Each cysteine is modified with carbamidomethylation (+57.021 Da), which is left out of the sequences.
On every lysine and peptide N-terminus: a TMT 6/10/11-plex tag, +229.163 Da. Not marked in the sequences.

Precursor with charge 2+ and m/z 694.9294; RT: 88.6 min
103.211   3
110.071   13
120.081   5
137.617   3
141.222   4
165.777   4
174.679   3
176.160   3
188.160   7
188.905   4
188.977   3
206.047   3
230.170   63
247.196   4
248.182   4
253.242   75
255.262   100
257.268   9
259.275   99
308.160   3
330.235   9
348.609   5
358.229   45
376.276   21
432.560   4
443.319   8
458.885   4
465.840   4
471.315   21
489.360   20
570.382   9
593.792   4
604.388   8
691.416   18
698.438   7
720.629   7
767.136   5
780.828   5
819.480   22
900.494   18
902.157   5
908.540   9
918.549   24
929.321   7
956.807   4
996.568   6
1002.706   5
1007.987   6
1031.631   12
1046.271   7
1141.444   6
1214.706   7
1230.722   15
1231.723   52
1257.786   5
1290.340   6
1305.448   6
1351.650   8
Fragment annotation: intact tag 230.17; a1 330.24; b1 358.23; y1 376.28; a2 443.32; b2 471.32; y2 489.36; b3 570.38; y3 604.39; y4 691.42; b4 698.44; y5 819.48; b6 900.49; y6 918.55; b7-NH3 996.57; y7 1031.63
Putative peptide: QIVQSDIK [almost certain]
PTMs: only the fixed ones
Formula: C56[13C]8H111N13[15N]2O18
Calculated monoisotopic mass: 1387.8441 Da
Protein match: Serrate RNA effector molecule homolog (MGAL_10B021945, A0A8B6DIC8)
Location: 526-533
Organism: Mytilus galloprovincialis
Observed mass: 1387.844 Da

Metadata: The sample material stems from Mytilus galloprovincialis. Conditions of this sample: run type: fraction series; material: gills; mixed conditions: control, solvent control (acetone) and TDCPP 10 µg/L at 7 and 28 days; extract: high pH reversed-phase peptide fraction; fraction: fraction 5. The digestion used trypsin. The instrument was LTQ Orbitrap Elite.